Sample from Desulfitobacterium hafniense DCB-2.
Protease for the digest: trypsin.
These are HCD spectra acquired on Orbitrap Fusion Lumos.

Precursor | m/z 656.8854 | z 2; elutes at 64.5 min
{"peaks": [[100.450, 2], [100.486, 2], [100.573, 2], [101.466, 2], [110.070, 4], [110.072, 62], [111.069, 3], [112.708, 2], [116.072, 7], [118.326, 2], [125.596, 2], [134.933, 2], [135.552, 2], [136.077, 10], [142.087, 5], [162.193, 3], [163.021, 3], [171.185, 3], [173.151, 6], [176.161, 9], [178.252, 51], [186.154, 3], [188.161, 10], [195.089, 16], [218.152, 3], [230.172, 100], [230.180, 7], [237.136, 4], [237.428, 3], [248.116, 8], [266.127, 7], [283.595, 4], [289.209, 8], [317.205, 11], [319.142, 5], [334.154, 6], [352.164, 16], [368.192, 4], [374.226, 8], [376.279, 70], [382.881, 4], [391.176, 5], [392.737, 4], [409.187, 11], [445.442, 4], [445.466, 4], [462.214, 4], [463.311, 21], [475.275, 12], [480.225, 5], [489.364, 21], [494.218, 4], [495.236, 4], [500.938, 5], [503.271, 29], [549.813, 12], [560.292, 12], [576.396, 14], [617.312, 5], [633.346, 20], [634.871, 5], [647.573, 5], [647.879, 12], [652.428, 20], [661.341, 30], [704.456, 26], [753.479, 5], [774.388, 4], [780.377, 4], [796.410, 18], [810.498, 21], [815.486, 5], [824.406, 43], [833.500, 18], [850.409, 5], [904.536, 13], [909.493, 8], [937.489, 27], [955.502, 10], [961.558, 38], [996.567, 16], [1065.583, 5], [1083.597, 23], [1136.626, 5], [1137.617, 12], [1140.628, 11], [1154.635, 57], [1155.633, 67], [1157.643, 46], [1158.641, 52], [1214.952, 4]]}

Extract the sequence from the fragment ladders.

The precursor is at m/z 656.8854, its charge is 2+, and its neutral mass is 1311.756 Da.

The y series goes from the C-terminus, and its starting value is water plus a proton (19.018):
y1 376.279: +357.261 = K(+229.16)
y2 489.364: +113.085 = L/I
y3 652.428: +163.064 = Y
y4 753.479: +101.051 = T
y5 810.498: +57.019 = G
y(n) 996.567: +186.069 = a gap consistent with W, or A + D, or E + G
Delta mass, final y ion to intact peptide (MH+): 316.20 = S with the terminal +229.16

b fragments, read from the N-terminus, starting with one proton (1.007):
b1 317.205: +316.198 = S with the terminal +229.16
b2 374.226: +57.021 = G
b3 503.271: +129.045 = E
b4 560.292: +57.021 = G
b5 661.341: +101.049 = T
b6 824.406: +163.065 = Y
b7 937.489: +113.083 = L/I
From the last b ion to the whole peptide (MH+, less water): 357.26 = K(+229.16)

Matched to [TMT6plex]-SGEGTYIK[TMT6plex], 1311.744 Da calc. The masses do not tell L from I, so that choice is not read from the ladders.

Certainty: near certain, 99%
Ion assignments: {"136.08": "Imm-Y", "230.17": "cleaved tag", "289.21": "a1", "317.21": "b1", "374.23": "b2", "376.28": "y1", "475.28": "a3", "489.36": "y2", "503.27": "b3", "560.29": "b4", "633.35": "a5", "647.88": "precursor-H2O++", "652.43": "y3", "661.34": "b5", "753.48": "y4", "796.41": "a6", "810.50": "y5", "824.41": "b6", "909.49": "a7", "937.49": "b7", "996.57": "y7"}